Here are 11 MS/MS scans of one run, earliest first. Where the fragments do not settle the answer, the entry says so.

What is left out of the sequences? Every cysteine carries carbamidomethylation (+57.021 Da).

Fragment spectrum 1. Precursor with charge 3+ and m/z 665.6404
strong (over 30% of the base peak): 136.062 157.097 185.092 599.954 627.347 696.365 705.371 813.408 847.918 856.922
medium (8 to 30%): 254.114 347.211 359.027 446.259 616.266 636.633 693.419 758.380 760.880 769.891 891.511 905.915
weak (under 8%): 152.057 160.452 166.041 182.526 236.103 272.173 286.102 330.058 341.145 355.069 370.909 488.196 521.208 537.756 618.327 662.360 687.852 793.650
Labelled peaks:
ion	m/z
y2+	272.173
y6+	693.419
y6++	347.211
y8+	891.511
y8++	446.259
y11++	627.347
y16++	905.915
y17+++	636.633
b2+	185.092
b5+	488.196
y13-H3PO4++	705.371
y14-H3PO4++	769.891
y15-H3PO4++	813.408
y16-H3PO4++	856.922
b3-H2O+	254.114
b4-H2O+	341.145
a2+	157.097
First choice: SPSSESS[+79.9663]PQHPTPPARPR
Estimated probability: 75%
Not ruled out: SPSSES[+79.9663]SPQHPTPPARPR [15%]
Measured neutral mass: 1993.899 Da

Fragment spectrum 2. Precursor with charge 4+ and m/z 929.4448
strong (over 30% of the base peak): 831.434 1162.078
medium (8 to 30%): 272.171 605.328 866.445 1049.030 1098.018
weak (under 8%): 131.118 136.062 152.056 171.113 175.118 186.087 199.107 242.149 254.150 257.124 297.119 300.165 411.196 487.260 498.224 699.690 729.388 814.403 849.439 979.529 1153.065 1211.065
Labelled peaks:
ion	m/z
y1+	175.118
y4+	487.260
y6+	729.388
y7+	866.445
y8+	979.529
y19++	1098.018
y21++	1211.065
b2+	242.149
y19-H3PO4++	1049.030
y21-H3PO4++	1162.078
internal GAG	186.087
internal QGA	257.124
internal PQGQ	411.196
First choice: LQQGAGLESPQGQPEPGAAS[+79.9663]PQRQQDLHLESPQR
Estimated probability: 60%
Measured neutral mass: 3713.750 Da

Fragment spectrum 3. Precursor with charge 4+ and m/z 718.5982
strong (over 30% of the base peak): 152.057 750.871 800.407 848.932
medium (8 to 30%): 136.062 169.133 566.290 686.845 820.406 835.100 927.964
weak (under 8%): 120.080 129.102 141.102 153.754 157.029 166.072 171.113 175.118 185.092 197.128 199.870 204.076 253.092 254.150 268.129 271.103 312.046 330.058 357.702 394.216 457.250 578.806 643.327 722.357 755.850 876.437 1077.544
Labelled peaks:
ion	m/z
y1+	175.118
y4+	457.250
y6++	357.702
y10++	578.806
y11++	643.327
y12++	686.845
y13++	722.357
y14++	750.871
y15++	800.407
y16++	848.932
y16+++	566.290
y18++	927.964
y24+++	835.100
b3-H3PO4+	271.103
b8-H3PO4+	820.406
b11-H3PO4+	1077.544
internal PV-CO	169.133
internal AV	171.113
internal PV	197.128
internal PVG	254.150
First choice: NSS[+79.9663]PQRPAVSAPVGASEIAEETRPGQR
Estimated probability: 70%
Not ruled out: NS[+79.9663]SPQRPAVSAPVGASEIAEETRPGQR [30%]
Measured neutral mass: 2870.364 Da

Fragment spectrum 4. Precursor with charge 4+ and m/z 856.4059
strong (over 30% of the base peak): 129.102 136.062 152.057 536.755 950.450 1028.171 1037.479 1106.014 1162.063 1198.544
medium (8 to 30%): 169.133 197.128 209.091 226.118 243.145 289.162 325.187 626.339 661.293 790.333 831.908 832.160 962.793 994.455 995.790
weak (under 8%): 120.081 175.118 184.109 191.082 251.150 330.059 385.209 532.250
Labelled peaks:
ion	m/z
y1+	175.118
y2+	289.162
y4+	532.250
y5+	661.293
y6+	790.333
y9++	536.755
b2+	243.145
b12++	626.339
y11-H3PO4+	1198.544
y17-H3PO4++	950.450
y19-H3PO4++	1037.479
y20-H3PO4++	1106.014
b2-NH3+	226.118
p-H3PO4++++	831.908
internal PV-CO	169.133
internal PV	197.128
internal LH	251.150
internal PLN	325.187
internal PVTS	385.209
imm(F)	120.081
p-H3PO4++++ 13C	832.160
First choice: KNPVTSSTSVLHSSPLNVFMGS[+79.9663]PGKEENENR
Estimated probability: 90%
Chemical formula: C141H229N42O53PS | Calculated monoisotopic mass: 3421.5973 Da | Precursor error: -0.8 ppm | Cleavages seen: 8 of 30 | Measured neutral mass: 3421.594 Da

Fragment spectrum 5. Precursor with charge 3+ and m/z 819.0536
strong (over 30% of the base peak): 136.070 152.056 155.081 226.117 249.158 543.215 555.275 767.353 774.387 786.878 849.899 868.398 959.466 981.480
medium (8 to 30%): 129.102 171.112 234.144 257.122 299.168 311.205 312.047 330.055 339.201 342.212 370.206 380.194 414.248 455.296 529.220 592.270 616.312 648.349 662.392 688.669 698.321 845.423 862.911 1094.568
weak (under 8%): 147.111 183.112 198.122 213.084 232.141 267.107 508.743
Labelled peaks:
ion	m/z
y1+	147.111
y2+	234.144
y5+	555.275
y7+	767.353
y8+	868.398
y9+	981.480
y10+	1094.568
y11++	616.312
y14++	786.878
y1-H2O+	129.102
a2+	249.158
internal PG	155.081
internal PD	213.084
internal PGA	226.117
internal EH	267.107
internal LPGA	339.201
internal PDEHI	592.270
First choice: YLPGAITS[+79.9663]PDEHILTPDSSFSK
Estimated probability: 70%
Not ruled out: YLPGAIT[+79.9663]SPDEHILTPDSSFSK [20%]
Measured neutral mass: 2454.139 Da

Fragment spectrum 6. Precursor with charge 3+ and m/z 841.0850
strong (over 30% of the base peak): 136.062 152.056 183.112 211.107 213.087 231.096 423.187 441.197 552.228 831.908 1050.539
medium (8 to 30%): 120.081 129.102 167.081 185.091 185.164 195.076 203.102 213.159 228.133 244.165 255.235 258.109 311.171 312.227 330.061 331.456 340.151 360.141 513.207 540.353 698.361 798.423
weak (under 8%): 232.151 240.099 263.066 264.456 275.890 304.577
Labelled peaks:
ion	m/z
y2+	244.165
y13++	698.361
y15++	798.423
b2+	211.107
b3+	340.151
b4+	441.197
y1-H2O+	129.102
y5-H3PO4+	540.353
b4-H2O+	423.187
b5-H2O+	552.228
a2+	183.112
internal AGV	228.133
internal EAG-H2O	240.099
internal EAG	258.109
internal ETE	360.141
First choice: [-17.0265]-QVETEEAGVVTTATASVNLKVS[+79.9663]PK
Estimated probability: 75%
Not ruled out: [-17.0265]-QVETEEAGVVTTATAS[+79.9663]VNLKVSPK [10%]
Measured neutral mass: 2520.233 Da

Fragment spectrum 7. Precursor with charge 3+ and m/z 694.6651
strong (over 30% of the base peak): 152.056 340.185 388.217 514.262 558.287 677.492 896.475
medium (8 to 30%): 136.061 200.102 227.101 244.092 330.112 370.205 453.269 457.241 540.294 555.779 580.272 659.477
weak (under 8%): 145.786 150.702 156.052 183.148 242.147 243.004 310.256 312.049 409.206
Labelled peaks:
ion	m/z
y4+	388.217
b3+	340.185
b4+	453.269
b5+	540.294
b8+	896.475
y4-H2O+	370.205
y5-H3PO4+	457.241
y6-H3PO4+	558.287
a2+	183.148
internal AQ	200.102
internal PE	227.101
internal IQ	242.147
internal QD	244.092
First choice: IPEISIQDMTAQVTS[+79.9663]PSGK
Estimated probability: 85%
Chemical formula: C85H145N22O34PS | Calculated monoisotopic mass: 2080.9752 Da | Precursor error: -0.8 ppm | Cleavages seen: 5 of 18 | Measured neutral mass: 2080.973 Da

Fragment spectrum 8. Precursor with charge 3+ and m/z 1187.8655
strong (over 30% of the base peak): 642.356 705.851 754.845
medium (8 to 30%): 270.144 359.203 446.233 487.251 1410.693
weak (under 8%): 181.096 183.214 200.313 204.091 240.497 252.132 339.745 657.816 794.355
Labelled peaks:
ion	m/z
y3+	359.203
y4+	446.233
y6+	642.356
y14++	754.845
y14-H3PO4+	1410.693
y14-H3PO4++	705.851
internal PTA-H2O	252.132
internal PTA	270.144
First choice: SS[+79.9663]PGLYTSPGQDSLQPTAVSPPYGGDIS[+79.9663]PVSPSR
Estimated probability: 20%
Not ruled out: SSPGLYTS[+79.9663]PGQDSLQPTAVSPPYGGDIS[+79.9663]PVSPSR [20%]; S[+79.9663]SPGLYTSPGQDSLQPTAVSPPYGGDIS[+79.9663]PVSPSR [5%]
Measured neutral mass: 3560.575 Da

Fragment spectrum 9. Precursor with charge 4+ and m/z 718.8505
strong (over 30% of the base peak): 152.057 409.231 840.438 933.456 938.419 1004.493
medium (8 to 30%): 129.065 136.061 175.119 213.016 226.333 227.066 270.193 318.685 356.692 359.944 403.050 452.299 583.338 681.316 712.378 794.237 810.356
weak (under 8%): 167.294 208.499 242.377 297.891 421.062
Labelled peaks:
ion	m/z
y1+	175.119
y3+	409.231
y8+	933.456
y9+	1004.493
b2+	270.193
b5+	681.316
b6+	810.356
b7+	938.419
b4-H3PO4+	452.299
b5-H3PO4+	583.338
b6-H3PO4+	712.378
b6-H3PO4++	356.692
b7-H3PO4+	840.438
First choice: RLS[+79.9663]LMEQVSGVEAFLQASQPPDPHR
Estimated probability: 90%
Chemical formula: C121H195N36O41PS | Calculated monoisotopic mass: 2871.3739 Da | Precursor error: -0.3 ppm | Cleavages seen: 8 of 24 | Measured neutral mass: 2871.373 Da

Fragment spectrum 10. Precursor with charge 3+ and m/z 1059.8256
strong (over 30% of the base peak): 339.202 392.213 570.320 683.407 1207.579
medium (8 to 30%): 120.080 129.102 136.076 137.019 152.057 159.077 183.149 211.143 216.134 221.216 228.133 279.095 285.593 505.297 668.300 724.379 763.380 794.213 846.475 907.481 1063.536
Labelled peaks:
ion	m/z
y4+	392.213
y5+	505.297
b2+	216.134
b6+	668.300
y1-H2O+	129.102
y13-H3PO4+	1207.579
b6-H3PO4+	570.320
b7-H3PO4+	683.407
b8-H3PO4+	846.475
internal TG	159.077
internal PL-CO	183.149
internal PL	211.143
internal QV	228.133
internal YD	279.095
internal QPL	339.202
imm(F)	120.080
imm(Y)	136.076
First choice: SKS[+79.9663]ATLLYDQPLQVFTGSSS[+79.9663]SSDLISGTK
Estimated probability: 20%
Not ruled out: SKS[+79.9663]ATLLYDQPLQVFTGSS[+79.9663]SSSDLISGTK [20%]; SKS[+79.9663]ATLLYDQPLQVFTGS[+79.9663]SSSSDLISGTK [15%]; SKS[+79.9663]ATLLYDQPLQVFTGSSSSS[+79.9663]DLISGTK [5%]
Measured neutral mass: 3176.455 Da

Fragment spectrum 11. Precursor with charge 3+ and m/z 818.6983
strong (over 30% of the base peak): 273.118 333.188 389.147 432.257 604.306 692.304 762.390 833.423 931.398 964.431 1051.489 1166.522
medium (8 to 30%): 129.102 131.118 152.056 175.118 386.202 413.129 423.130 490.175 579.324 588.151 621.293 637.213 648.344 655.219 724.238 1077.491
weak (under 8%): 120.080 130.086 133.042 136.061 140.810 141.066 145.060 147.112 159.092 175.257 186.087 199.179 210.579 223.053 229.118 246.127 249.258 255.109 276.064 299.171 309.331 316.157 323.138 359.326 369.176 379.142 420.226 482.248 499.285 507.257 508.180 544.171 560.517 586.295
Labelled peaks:
ion	m/z
y1+	175.118
y3+	333.188
y4+	432.257
y5+	579.324
y8+	931.398
b3+	389.147
b6+	692.304
b10+	1077.491
y3-NH3+	316.157
y6-H3PO4+	648.344
y7-H3PO4+	762.390
y8-H3PO4+	833.423
y10-H3PO4+	1051.489
y11-H3PO4+	1166.522
a2+	246.127
internal SG	145.060
internal GQ	186.087
internal ID	229.118
internal SGQ-H2O	255.109
internal SGQ	273.118
internal CD	276.064
internal GQL	299.171
internal SGQL	386.202
internal CDF	423.130
imm(F)	120.080
imm(C(cam))	133.042
First choice: LCDFGVSGQLIDSMANS[+79.9663]FVGTR
Estimated probability: 99%
Chemical formula: C101H161N28O37PS2 | Calculated monoisotopic mass: 2453.0756 Da | Precursor error: -1.0 ppm | Cleavages seen: 8 of 21 | Measured neutral mass: 2453.073 Da

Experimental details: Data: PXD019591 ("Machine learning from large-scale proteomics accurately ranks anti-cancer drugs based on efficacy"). Sample origin: Homo sapiens. Experimental condition: material: cancer cell line. The enzyme used for digestion was trypsin. The measurements were made on Q Exactive Plus.